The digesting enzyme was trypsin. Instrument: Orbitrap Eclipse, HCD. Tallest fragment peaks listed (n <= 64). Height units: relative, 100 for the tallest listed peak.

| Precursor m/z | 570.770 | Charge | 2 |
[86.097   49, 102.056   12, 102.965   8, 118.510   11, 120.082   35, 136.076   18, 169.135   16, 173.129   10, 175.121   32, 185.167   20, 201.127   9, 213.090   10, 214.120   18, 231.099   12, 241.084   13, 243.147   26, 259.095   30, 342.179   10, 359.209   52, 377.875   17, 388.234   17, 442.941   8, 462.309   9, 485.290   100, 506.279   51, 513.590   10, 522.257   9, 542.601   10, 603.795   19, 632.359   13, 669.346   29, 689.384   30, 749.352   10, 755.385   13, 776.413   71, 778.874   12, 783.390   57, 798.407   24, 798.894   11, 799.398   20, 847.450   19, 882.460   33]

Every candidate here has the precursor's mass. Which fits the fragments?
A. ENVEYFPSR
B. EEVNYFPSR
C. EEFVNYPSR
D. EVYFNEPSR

B, sequence EEVNYFPSR.

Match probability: 99%
Explained peaks:
mz,ion
783.390,y6
359.209,y3
506.279,y4
120.082,imm(F)
882.460,y7
175.121,y1
259.095,b2
669.346,y5
136.076,imm(Y)
241.084,b2-H2O
231.099,a2
102.056,a1
342.179,y3-NH3